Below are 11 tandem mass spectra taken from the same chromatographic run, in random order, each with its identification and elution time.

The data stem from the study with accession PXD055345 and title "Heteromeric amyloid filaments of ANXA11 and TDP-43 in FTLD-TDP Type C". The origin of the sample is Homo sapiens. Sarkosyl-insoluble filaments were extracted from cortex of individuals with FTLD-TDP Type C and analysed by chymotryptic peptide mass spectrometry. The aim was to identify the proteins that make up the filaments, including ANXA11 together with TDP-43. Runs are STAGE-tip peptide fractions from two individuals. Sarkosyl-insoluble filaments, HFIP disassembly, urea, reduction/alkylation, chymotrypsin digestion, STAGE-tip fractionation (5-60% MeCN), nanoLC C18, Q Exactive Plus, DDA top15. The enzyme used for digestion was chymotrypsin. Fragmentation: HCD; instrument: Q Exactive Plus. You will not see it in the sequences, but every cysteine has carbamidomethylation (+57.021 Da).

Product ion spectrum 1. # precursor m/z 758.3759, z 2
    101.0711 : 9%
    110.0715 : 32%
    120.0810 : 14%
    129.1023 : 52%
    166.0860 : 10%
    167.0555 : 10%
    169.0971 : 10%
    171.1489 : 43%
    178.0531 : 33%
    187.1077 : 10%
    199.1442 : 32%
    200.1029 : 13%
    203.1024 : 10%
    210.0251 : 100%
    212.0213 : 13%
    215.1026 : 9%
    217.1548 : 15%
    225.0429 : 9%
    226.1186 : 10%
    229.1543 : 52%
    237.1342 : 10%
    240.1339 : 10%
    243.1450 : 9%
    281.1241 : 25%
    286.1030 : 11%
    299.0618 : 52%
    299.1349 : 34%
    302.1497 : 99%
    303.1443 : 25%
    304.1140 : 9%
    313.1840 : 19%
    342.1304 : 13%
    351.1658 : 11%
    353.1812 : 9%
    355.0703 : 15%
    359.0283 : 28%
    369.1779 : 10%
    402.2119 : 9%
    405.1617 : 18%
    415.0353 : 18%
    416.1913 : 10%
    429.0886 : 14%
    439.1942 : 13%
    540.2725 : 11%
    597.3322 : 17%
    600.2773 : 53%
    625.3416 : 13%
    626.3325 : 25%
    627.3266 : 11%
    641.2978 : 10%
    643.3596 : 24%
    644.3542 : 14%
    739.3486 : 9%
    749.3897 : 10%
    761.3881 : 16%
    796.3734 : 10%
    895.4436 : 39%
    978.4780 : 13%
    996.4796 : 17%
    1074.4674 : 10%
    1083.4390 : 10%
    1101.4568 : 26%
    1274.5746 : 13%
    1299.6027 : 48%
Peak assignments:
217.1548	y2 +VV
1074.4674	y10
199.1442	b2 +VV
739.3486	b7
796.3734	b8 +G
895.4436	b9 +V
996.4796	b10 +T
1299.6027	b13 +TSD
978.4780	b10-H2O
540.2725	b11-H2O++
641.2978	b13-H2O++
171.1489	a2
286.1030	internal TSD-H2O
304.1140	internal TSD
405.1617	internal TTSD
110.0715	imm H
ID: VVTAAHCGVTTSDVV (prob. 99%)
tR = 47.9 min

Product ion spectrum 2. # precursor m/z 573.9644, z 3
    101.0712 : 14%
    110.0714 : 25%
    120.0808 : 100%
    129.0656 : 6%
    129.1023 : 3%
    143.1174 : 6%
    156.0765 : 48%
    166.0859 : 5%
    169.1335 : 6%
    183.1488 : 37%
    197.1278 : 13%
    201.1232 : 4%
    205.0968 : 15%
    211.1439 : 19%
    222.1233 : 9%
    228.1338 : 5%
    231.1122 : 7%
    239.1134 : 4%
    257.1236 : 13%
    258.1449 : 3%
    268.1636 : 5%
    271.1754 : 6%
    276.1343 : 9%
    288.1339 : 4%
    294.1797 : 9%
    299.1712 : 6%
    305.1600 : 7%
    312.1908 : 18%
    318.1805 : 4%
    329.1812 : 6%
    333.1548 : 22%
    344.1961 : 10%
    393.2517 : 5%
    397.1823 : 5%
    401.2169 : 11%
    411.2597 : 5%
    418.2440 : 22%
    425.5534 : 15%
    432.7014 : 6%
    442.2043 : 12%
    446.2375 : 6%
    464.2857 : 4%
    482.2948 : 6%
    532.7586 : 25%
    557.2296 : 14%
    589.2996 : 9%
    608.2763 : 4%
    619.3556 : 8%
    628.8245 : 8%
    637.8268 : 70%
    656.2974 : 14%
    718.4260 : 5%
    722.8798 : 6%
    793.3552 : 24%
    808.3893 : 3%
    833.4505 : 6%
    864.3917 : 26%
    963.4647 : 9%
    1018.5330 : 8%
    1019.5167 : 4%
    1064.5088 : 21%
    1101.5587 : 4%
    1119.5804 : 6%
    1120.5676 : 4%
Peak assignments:
156.0765	y1 +H
257.1236	y2 +T
442.2043	y4 +GQ
557.2296	y5 +D
656.2974	y6 +V
793.3552	y7 +H
397.1823	y7++
864.3917	y8 +A
432.7014	y8++
963.4647	y9 +V
1064.5088	y10 +T
532.7586	y10++
589.2996	y11++ +I
637.8268	y12++ +P
722.8798	y14++ +GL
129.0656	b2 +GA
276.1343	b3 +F
333.1548	b4 +G
446.2375	b5 +L
239.1134	y2-H2O
628.8245	y12-H2O++
101.0712	a2
305.1600	a4
418.2440	a5
183.1488	internal LP-CO
201.1232	internal TV
205.0968	internal FG
211.1439	internal LP
268.1636	internal GLP
294.1797	internal PIT-H2O
312.1908	internal PIT
318.1805	internal FGL
411.2597	internal PITV
482.2948	internal PITVA
619.3556	internal PITVAH
110.0714	imm H
120.0808	imm F
ID: GAFGLPITVAHVDGQTH (prob. 99%)
tR = 90.0 min

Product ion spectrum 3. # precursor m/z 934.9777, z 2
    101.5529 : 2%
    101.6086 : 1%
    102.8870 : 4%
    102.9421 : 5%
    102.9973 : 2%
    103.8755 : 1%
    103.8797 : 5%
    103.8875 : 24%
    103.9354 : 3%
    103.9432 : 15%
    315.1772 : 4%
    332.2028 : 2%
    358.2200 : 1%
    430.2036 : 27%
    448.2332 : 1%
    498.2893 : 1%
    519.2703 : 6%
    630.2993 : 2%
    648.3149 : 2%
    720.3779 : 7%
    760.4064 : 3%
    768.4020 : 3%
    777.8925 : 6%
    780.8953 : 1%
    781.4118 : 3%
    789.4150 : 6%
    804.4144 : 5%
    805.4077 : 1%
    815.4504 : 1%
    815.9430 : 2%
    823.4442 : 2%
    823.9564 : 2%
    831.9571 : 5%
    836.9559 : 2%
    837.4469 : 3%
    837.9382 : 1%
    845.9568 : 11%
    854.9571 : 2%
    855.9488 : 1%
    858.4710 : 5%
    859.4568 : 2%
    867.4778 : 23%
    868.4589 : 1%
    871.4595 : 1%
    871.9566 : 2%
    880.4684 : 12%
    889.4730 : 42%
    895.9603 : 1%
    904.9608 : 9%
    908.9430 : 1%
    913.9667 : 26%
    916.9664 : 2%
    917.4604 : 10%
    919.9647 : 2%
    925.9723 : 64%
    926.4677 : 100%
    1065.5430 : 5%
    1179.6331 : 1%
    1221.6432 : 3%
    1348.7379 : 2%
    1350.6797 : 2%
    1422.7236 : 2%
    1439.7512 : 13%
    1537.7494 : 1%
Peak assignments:
448.2332	y3 +RIC
519.2703	y4 +A
648.3149	y5 +E
804.4144	y6 +R
1439.7512	y11
720.3779	y11++
777.8925	y12++ +D
855.9488	y13++ +R
315.1772	b3 +SAR
430.2036	b4 +D
1065.5430	b9
1221.6432	b10 +R
1350.6797	b11 +E
789.4150	b13++ +AR
845.9568	b14++ +I
630.2993	y5-H2O
1422.7236	y11-NH3
1537.7494	y12-NH3
805.4077	b7-H2O
780.8953	b13-NH3++
836.9559	b14-H2O++
837.4469	b14-NH3++
925.9723	prec-H2O++
926.4677	prec-NH3++
ID: SARDHQKLEREARIC (prob. 99%)
tR = 16.4 min

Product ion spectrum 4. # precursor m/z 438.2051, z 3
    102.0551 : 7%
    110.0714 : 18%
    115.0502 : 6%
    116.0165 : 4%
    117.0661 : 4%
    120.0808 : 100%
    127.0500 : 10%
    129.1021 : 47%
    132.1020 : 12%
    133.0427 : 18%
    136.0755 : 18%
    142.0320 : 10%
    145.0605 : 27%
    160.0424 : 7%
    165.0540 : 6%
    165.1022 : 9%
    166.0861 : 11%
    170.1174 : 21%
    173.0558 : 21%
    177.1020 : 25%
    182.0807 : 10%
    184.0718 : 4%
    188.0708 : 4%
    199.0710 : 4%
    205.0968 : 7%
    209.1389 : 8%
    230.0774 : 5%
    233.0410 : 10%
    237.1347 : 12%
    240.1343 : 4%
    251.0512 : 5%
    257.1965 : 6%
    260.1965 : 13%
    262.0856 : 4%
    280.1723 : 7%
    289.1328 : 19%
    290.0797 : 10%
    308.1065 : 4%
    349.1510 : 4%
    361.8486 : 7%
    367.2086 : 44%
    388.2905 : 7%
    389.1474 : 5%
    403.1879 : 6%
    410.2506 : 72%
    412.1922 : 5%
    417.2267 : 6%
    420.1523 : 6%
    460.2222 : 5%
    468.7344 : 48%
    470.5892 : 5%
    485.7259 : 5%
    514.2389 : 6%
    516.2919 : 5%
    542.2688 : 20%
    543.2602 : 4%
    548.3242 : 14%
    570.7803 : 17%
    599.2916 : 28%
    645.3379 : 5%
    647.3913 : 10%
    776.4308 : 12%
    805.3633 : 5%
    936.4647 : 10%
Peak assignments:
132.1020	y1 +L
260.1965	y2 +K
388.2905	y3 +K
548.3242	y4 +C
647.3913	y5 +V
776.4308	y6 +E
936.4647	y7 +C
468.7344	y7++
542.2688	y8++ +F
361.8486	y8+++
570.7803	y9++ +G
599.2916	y10++ +G
173.0558	b2 +DG
230.0774	b3 +G
460.2222	y7-NH3++
145.0605	a2
389.1474	internal CEV
417.2267	internal CKK
102.0551	imm E
120.0808	imm F
133.0427	imm C(cam)
ID: DGGFCEVCKKL (prob. 99%)
tR = 57.1 min

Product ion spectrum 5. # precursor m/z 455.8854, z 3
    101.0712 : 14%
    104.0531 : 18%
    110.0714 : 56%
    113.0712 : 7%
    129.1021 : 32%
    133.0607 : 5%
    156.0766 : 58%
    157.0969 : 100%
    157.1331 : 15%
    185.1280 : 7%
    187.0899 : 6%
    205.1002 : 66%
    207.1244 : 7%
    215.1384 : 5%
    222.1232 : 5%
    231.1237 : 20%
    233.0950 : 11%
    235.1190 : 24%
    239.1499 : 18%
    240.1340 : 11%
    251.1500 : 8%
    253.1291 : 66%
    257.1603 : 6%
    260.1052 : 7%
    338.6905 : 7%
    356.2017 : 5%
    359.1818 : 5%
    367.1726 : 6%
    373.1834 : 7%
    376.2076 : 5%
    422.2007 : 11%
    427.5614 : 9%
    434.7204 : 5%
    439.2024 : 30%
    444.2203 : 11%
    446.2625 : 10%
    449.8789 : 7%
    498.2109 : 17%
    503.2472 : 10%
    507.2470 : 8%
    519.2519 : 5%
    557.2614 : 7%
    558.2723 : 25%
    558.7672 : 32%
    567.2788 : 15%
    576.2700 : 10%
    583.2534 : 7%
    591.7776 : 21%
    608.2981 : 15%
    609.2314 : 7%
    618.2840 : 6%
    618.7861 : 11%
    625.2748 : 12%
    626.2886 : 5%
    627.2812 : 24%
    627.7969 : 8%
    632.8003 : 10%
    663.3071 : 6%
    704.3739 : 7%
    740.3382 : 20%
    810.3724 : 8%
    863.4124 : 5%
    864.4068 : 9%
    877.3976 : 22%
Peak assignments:
156.0766	y1 +H
253.1291	y2 +P
367.1726	y3 +N
498.2109	y4 +M
740.3382	y6 +LE
877.3976	y7 +H
439.2024	y7++
503.2472	y8++ +K
567.2788	y9++ +Q
632.8003	y10++ +M
422.2007	y10+++
233.0950	b2 +TM
434.7204	b7++
557.2614	b9++ +MN
235.1190	y2-H2O
558.2723	y9-H2O++
558.7672	y9-NH3++
608.2981	b5-H2O
205.1002	a2
449.8789	prec-H2O+++
251.1500	internal HL
257.1603	internal QK
260.1052	internal MQ
101.0712	imm Q
104.0531	imm M
110.0714	imm H
ID: TMQKHLEMNPH (prob. 99%)
tR = 19.1 min

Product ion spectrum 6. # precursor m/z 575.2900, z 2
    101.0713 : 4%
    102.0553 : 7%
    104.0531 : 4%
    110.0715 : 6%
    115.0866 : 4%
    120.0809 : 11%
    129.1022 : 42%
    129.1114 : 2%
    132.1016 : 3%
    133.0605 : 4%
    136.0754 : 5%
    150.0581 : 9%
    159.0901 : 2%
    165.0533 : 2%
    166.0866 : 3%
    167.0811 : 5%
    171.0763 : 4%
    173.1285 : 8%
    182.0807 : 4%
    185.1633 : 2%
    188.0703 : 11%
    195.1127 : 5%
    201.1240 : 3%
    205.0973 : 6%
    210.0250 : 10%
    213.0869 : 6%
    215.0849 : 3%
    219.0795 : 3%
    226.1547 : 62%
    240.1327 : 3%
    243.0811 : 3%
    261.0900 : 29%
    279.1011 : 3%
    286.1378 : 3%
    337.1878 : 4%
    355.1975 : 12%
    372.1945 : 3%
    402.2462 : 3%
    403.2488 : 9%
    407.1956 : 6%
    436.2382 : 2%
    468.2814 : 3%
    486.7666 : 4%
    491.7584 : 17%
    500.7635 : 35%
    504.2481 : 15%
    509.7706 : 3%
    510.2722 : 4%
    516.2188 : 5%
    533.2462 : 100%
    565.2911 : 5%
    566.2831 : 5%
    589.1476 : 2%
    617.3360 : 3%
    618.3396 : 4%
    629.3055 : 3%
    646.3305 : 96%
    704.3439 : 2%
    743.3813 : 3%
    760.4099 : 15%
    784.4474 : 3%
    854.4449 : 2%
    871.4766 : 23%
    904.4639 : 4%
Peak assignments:
150.0581	y1 +M
279.1011	y2 +E
407.1956	y3 +K
504.2481	y4 +P
617.3360	y5 +I
533.2462	b4
646.3305	b5 +I
743.3813	b6 +P
372.1945	b6++
871.4766	b7 +K
436.2382	b7++
500.7635	b8++ +E
261.0900	y2-H2O
516.2188	b4-NH3
629.3055	b5-NH3
854.4449	b7-NH3
491.7584	b8-H2O++
129.1114	a1
618.3396	a5
566.2831	prec-H2O++
226.1547	internal PK
337.1878	internal PKE-H2O
355.1975	internal PKE
468.2814	internal IPKE
102.0553	imm E
104.0531	imm M
120.0809	imm F
ID: RNFDIPKEM (prob. 99%)
tR = 54.2 min

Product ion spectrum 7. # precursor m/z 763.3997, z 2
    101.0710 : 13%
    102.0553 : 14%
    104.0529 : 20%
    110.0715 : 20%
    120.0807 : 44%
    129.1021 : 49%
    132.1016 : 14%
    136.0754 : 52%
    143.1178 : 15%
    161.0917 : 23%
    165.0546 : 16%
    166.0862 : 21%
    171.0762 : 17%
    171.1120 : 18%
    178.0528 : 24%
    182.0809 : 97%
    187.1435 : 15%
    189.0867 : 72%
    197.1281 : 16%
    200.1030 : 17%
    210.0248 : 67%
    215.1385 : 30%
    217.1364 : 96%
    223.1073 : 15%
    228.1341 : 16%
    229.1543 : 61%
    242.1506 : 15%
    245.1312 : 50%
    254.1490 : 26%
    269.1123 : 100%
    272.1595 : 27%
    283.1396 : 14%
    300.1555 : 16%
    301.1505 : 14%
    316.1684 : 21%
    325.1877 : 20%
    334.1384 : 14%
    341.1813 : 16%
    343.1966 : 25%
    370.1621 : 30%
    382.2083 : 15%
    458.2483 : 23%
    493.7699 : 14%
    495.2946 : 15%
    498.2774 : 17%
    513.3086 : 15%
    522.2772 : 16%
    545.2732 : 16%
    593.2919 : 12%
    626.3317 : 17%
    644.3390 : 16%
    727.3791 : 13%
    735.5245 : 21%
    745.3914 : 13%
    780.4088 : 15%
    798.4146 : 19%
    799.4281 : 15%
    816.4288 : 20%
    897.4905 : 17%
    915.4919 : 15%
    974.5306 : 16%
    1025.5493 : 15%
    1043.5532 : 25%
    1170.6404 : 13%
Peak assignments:
182.0809	y1 +Y
269.1123	y2 +S
370.1621	y3 +T
245.1312	b2 +MI
316.1684	b3 +A
545.2732	b5 +QT
644.3390	b6 +V
745.3914	b7 +T
816.4288	b8 +A
915.4919	b9 +V
1043.5532	b11 +AG
593.2919	y6-H2O
626.3317	b6-H2O
727.3791	b7-H2O
798.4146	b8-H2O
897.4905	b9-H2O
1025.5493	b11-H2O
217.1364	a2
143.1178	internal AV-CO
161.0917	internal TS-CO
171.0762	internal TS-H2O
171.1120	internal AV
187.1435	internal LT-CO
189.0867	internal TS
197.1281	internal LT-H2O
200.1030	internal AQ
215.1385	internal LT
228.1341	internal VAG
242.1506	internal AVA
254.1490	internal VTA-H2O
272.1595	internal VTA
283.1396	internal AQT-H2O
301.1505	internal AQT
343.1966	internal TAVA
101.0710	imm Q
104.0529	imm M
136.0754	imm Y
ID: MIAQTVTAVAGLTSY (prob. 99%)
tR = 96.0 min

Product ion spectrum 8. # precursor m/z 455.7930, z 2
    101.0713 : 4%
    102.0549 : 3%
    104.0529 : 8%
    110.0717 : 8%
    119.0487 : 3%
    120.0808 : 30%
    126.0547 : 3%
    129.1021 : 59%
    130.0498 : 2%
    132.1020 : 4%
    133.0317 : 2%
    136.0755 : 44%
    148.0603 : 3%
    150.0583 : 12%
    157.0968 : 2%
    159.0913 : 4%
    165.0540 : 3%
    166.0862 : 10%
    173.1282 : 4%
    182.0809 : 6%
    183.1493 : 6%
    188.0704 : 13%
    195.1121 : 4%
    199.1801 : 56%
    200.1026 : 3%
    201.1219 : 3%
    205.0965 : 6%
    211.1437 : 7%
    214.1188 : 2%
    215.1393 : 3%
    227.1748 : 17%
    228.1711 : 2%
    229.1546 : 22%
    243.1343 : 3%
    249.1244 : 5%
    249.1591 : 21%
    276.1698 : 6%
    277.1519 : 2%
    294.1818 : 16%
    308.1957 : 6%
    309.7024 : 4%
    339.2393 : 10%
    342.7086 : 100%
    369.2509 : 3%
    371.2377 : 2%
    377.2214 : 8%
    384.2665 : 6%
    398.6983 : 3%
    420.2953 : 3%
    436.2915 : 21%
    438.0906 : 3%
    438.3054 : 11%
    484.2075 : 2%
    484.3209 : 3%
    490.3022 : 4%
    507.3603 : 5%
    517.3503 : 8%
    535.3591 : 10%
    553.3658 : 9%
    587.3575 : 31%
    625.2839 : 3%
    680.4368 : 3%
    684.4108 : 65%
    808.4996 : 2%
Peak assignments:
150.0583	y1 +M
249.1244	y2 +V
377.2214	y3 +K
490.3022	y4 +I
587.3575	y5 +P
294.1818	y5++
684.4108	y6 +P
342.7086	y6++
227.1748	b2 +IL
199.1801	a2
183.1493	internal LP-CO
195.1121	internal PP
211.1437	internal LP
228.1711	internal KV
308.1957	internal LPP
339.2393	internal PIK
436.2915	internal PPIK
438.3054	internal PIKV
535.3591	internal PPIKV
104.0529	imm M
ID: ILPPIKVM (prob. 99%)
tR = 85.8 min

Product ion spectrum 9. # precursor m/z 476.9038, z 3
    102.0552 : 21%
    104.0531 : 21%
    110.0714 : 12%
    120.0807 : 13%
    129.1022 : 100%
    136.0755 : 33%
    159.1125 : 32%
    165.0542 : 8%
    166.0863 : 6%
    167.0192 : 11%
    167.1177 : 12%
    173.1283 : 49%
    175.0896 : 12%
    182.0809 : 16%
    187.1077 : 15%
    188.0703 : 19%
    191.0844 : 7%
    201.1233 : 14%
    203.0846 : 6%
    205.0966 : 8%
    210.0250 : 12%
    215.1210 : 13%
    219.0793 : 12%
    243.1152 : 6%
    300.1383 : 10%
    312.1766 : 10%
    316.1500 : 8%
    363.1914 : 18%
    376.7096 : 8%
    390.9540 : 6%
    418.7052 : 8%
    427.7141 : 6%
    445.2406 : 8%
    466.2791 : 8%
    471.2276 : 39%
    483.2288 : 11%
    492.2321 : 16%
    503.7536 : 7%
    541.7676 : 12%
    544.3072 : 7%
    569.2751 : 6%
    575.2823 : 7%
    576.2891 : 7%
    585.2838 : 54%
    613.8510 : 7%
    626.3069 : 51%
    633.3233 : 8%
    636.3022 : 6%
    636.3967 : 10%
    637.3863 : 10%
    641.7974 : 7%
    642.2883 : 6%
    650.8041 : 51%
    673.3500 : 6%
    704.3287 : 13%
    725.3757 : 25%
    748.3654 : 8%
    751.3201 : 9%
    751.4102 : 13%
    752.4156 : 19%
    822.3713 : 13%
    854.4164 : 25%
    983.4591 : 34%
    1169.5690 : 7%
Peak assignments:
182.0809	y1 +Y
466.2791	y3 +RK
626.3069	y4 +C
725.3757	y5 +V
363.1914	y5++
854.4164	y6 +E
427.7141	y6++
983.4591	y7 +E
492.2321	y7++
541.7676	y8++ +V
1169.5690	y9 +S
585.2838	y9++
650.8041	y10++ +M
575.2823	b5
704.3287	b6 +E
418.7052	y6-H2O++
483.2288	y7-H2O++
641.7974	y10-H2O++
642.2883	y10-NH3++
243.1152	b2-NH3
471.2276	prec-NH3+++
159.1125	internal SV-CO
187.1077	internal SV
191.0844	internal MS-CO
219.0793	internal MS
316.1500	internal SVE
102.0552	imm E
104.0531	imm M
136.0755	imm Y
ID: KMSVEEVCRKY (prob. 99%)
tR = 30.7 min

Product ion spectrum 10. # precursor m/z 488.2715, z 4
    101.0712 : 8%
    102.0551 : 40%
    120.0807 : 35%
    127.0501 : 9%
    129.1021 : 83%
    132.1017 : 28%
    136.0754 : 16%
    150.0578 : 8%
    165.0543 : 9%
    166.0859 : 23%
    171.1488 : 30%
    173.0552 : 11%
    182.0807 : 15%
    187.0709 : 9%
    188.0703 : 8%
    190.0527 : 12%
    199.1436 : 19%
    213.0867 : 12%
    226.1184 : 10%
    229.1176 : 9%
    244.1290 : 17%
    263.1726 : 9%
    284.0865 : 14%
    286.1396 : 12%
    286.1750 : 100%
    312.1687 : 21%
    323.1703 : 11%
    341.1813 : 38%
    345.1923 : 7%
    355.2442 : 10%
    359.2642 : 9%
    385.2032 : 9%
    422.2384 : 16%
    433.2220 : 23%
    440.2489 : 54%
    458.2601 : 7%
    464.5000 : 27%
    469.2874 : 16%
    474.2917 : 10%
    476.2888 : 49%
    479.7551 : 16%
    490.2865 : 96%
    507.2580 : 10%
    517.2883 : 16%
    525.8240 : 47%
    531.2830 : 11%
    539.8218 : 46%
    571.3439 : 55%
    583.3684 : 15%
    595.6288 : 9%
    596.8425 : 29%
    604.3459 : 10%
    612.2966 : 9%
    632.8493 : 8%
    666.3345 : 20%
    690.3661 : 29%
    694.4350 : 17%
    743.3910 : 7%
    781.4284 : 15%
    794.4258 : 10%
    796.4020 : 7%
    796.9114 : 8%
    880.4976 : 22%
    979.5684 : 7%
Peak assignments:
132.1017	y1 +L
359.2642	y3 +KV
474.2917	y4 +D
571.3439	y5 +P
286.1750	y5++
743.3910	y7 +GD
199.1436	b2 +VV
355.2442	b3 +R
469.2874	b4 +N
694.4350	b6 +PK
880.4976	b8 +GE
979.5684	b9 +V
490.2865	b9++
539.8218	b10++ +V
604.3459	b11++ +E
632.8493	b12++ +G
422.2384	b12+++
690.3661	b13++ +D
796.4020	b15++ +PD
171.1488	a2
173.0552	internal GD
187.0709	internal GE
213.0867	internal DP
229.1176	internal EV
244.1290	internal DK
286.1396	internal GEV
341.1813	internal PDK
440.2489	internal PDKV
102.0551	imm E
ID: VVRNPKGEVVEGDPDKVL (prob. 99%)
tR = 46.1 min

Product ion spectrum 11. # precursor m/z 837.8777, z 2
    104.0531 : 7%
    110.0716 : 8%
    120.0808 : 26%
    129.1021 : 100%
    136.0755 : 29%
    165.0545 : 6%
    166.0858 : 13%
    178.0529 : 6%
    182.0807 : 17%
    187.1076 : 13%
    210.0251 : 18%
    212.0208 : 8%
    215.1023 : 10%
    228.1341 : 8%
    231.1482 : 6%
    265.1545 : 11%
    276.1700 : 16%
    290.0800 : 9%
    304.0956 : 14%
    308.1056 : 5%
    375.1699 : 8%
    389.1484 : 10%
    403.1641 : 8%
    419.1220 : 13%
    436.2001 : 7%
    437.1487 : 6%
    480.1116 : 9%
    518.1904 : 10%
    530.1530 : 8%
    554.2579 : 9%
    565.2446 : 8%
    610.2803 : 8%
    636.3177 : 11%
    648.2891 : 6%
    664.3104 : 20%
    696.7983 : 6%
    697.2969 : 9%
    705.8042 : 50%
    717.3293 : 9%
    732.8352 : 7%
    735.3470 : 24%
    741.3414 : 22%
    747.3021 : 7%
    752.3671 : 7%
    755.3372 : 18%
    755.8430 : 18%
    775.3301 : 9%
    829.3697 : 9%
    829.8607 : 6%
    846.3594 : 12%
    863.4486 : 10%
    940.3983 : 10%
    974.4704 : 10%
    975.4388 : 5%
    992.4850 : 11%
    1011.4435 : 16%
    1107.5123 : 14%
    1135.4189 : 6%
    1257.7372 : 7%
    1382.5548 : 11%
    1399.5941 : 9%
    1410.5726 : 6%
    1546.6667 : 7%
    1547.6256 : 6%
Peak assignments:
166.0858	y1 +F
265.1545	y2 +V
940.3983	y8
1011.4435	y9 +A
1399.5941	y12 +CEV
276.1700	b2 +KF
436.2001	b3 +C
565.2446	b4 +E
664.3104	b5 +V
735.3470	b6 +A
863.4486	b7 +K
992.4850	b8 +E
1107.5123	b9 +N(deam)
554.2579	b9++
648.2891	b11++ +GM
705.8042	b12++ +D
755.3372	b13++ +V
1382.5548	y12-NH3
974.4704	b8-H2O
696.7983	b12-H2O++
697.2969	b12-NH3++
636.3177	a5
829.3697	prec-NH3++
187.1076	internal DV-CO
215.1023	internal DV
290.0800	internal CE
304.0956	internal N(deam)GM
308.1056	internal FC
389.1484	internal CEV
403.1641	internal GMDV
419.1220	internal N(deam)GMD
437.1487	internal FCE
104.0531	imm M
120.0808	imm F
755.8430	b13++ M+1
ID: KFCEVAKEN(deam)GMDVF (prob. 99%)
tR = 71.5 min